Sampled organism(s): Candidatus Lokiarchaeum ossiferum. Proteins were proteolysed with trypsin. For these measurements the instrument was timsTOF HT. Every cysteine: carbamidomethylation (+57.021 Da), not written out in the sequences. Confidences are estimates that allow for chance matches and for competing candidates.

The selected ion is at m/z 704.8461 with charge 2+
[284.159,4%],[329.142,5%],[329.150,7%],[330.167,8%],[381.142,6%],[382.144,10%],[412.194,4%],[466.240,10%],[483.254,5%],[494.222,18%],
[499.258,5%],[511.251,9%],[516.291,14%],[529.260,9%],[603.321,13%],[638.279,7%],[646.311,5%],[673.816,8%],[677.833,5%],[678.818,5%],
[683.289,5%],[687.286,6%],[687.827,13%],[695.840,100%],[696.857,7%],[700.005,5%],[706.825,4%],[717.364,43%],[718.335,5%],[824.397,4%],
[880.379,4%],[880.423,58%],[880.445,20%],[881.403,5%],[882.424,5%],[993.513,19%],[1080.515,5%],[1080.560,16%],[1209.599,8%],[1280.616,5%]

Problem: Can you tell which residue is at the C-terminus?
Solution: R = arginine.

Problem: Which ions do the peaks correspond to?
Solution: 516.291: y4, 603.321: y5 +S, 717.364: y6 +N, 880.423: y7 +Y, 993.513: y8 +I, 1080.560: y9 +S, 1209.599: y10 +E, 1280.616: y11 +A, 329.142: b3 +QAE, 529.260: b5 +SI, 499.258: y4-NH3, 511.251: b5-H2O, 695.840: p-H2O 2+, 330.167: int ESI

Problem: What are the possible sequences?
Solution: QAESIYNSNQVR
ID confidence: high

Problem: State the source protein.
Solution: Chromosome partition protein Smc (NEF87_003522, A0ABY6HUP1), residues 350 to 361.

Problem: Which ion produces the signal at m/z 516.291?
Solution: Ion: y4. m/z: 516.291. Corresponds to the last 4 residues (NQVR), charge 1+.